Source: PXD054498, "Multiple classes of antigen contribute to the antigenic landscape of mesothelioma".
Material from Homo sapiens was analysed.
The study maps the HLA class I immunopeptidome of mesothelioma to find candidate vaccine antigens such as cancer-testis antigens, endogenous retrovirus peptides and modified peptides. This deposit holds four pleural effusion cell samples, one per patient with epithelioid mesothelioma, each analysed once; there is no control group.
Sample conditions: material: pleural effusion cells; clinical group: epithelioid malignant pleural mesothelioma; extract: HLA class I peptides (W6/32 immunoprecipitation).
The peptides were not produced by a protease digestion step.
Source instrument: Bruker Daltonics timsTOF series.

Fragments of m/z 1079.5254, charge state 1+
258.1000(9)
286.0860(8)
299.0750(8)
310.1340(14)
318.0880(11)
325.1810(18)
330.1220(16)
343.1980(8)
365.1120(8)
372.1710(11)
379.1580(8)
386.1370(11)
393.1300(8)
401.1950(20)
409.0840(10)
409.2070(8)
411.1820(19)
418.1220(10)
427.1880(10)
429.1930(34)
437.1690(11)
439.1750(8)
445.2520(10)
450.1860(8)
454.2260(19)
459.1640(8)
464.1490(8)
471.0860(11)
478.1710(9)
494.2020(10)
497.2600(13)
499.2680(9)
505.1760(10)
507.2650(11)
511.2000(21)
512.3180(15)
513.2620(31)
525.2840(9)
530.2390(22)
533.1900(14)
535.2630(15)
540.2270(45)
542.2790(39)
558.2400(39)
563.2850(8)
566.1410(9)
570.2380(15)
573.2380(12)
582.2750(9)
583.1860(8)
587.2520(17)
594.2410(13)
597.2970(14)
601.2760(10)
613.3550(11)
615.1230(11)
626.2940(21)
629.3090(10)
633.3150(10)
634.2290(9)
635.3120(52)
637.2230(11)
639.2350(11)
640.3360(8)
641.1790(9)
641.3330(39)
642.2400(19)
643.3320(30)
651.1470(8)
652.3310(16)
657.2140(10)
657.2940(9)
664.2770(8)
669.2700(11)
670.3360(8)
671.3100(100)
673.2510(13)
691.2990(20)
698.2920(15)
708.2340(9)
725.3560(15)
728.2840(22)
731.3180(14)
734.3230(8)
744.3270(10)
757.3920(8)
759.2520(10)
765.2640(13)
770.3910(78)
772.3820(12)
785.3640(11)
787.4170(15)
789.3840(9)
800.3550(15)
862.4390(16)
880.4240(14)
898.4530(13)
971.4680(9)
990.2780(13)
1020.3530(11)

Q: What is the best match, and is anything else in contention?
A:
1) EEAVELVQY	secure, 99%

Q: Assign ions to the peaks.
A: 310.1340 -> y2 | 409.2070 -> y3 | 330.1220 -> b3 | 429.1930 -> b4 | 558.2400 -> b5 | 671.3100 -> b6 | 770.3910 -> b7 | 898.4530 -> b8 | 633.3150 -> y5-18 | 411.1820 -> b4-18 | 540.2270 -> b5-18 | 880.4240 -> b8-18 | 401.1950 -> a4 | 530.2390 -> a5 | 643.3320 -> a6

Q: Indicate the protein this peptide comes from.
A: DNA replication licensing factor MCM3 (MCM3, P25205), residues 643 to 651.

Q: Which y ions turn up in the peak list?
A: y2 and y3.